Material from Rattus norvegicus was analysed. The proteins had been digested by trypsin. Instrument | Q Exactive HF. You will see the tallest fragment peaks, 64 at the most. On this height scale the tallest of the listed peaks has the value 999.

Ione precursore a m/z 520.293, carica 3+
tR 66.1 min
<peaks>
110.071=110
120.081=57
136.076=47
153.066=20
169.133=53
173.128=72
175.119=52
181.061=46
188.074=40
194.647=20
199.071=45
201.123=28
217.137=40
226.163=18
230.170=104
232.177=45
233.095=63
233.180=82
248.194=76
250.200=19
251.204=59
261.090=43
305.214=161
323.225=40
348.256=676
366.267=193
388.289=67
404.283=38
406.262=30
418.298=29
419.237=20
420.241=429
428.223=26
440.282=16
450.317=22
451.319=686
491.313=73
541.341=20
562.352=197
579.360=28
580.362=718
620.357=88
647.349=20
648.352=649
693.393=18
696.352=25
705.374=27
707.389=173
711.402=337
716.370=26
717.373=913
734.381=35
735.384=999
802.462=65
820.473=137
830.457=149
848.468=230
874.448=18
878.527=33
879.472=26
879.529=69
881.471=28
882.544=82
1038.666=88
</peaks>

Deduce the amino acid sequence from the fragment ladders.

The neutral mass calculated from the precursor m/z 520.293 and charge 3+ is 1557.857 Da.

Stepping through the y ions from the C-terminus, beginning from water plus a proton (19.018):
y1 451.319: +432.301 = K(+304.21)
y2 580.362: +129.043 = E
y3 711.402: +131.040 = M
What remains between the final y ion and the whole peptide (MH+)? 847.46 = residues not identified by this step

From the N-terminus, the b series, with one proton (1.007) as its origin:
b1 420.241: +419.234 = D with the terminal +304.21
b3 648.352: +228.111 = a gap (could be D + L/I, or E + V, or M + P, in either order)
b4 735.384: +87.032 = S
b5 848.468: +113.084 = L/I
Mass difference, last b ion to MH+ minus H2O: 692.39 = residues not identified by this step

Together the steps give [TMTpro]-D{228.111}SLMEK[TMTpro], with each open stretch written as its mass. L is written for L/I.

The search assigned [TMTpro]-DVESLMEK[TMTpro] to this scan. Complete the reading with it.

Gap 228.111 -> VE (228.111)
Whole peptide: calculated 1557.857 Da, measured 1557.857.

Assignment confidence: 99%
Peak annotations: 451.319 y1, 226.163 y1++, 580.362 y2, 711.402 y3, 420.241 b1, 648.352 b3, 735.384 b4, 848.468 b5, 562.352 y2-H2O, 693.393 y3-H2O, 717.373 b4-H2O, 830.457 b5-H2O, 491.313 a2, 620.357 a3, 707.389 a4, 820.473 a5, 173.128 SL-CO internal, 201.123 SL internal, 233.095 ME-CO internal, 261.090 ME internal, 305.214 whole tag